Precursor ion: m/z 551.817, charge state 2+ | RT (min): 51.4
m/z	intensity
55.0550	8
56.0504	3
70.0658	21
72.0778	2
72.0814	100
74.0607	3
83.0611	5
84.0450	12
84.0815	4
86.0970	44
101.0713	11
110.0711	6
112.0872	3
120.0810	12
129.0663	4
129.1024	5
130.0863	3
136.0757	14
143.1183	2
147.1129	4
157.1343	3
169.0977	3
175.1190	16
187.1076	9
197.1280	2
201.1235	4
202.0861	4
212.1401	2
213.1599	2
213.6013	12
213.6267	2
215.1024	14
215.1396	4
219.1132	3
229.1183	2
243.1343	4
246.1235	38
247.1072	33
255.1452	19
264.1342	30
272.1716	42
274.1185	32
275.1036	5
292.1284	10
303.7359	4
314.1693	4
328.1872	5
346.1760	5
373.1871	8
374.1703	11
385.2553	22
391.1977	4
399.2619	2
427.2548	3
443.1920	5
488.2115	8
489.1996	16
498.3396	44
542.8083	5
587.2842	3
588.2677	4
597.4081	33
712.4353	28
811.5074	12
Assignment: QYVDVLIPR
Posterior probability: 0.99
Next best: n/a
Molecular formula: C51H83N13O14; Calculated mass: 1101.6182 Da; Share of listed intensity explained: 76%; Cleavages seen: 7 of 8; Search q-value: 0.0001; Protein match: Gamma-glutamyl phosphate reductase (proA, A0ABM9MTB7); Residues: 193-201; Protein's organism: Fructobacillus tropaeoli; Measured neutral mass: 1101.619 Da; Residues the ladder does not order: Q1-Y2
Annotation: {"P immonium": 70.0658, "V immonium": 72.0814, "Q-NH3 immonium": 84.0450, "L/I immonium": 86.0970, "a1": 101.0713, "R-NH3 immonium": 112.0872, "Y immonium": 136.0757, "y1": 175.1190, "internal VD-CO": 187.1076, "internal VL": 213.1599, "internal VD": 215.1024, "y2-NH3": 255.1452, "a2": 264.1342, "y2": 272.1716, "b2-H2O": 274.1185, "b2-NH3": 275.1036, "b2": 292.1284, "internal VDV": 314.1693, "internal DVL": 328.1872, "b3-H2O": 373.1871, "b3-NH3": 374.1703, "y3": 385.2553, "b3": 391.1977, "internal VDVL": 427.2548, "b4-H2O": 488.2115, "b4-NH3": 489.1996, "y4": 498.3396, "precursor-H2O++": 542.8083, "b5-H2O": 587.2842, "b5-NH3": 588.2677, "y5": 597.4081, "y6": 712.4353, "y7": 811.5074}

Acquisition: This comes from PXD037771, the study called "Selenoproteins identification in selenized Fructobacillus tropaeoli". The sample was taken from Fructobacillus tropaeoli. The sample: strain: CRL 2034; material: cell-free extract; medium: MRSf; time: 24 h growth; extract: size-exclusion chromatography selenium peak fraction, trypsin digest. Cleavage enzyme: trypsin. The mass spectrometer used was Q Exactive HF, with HCD as the fragmentation method.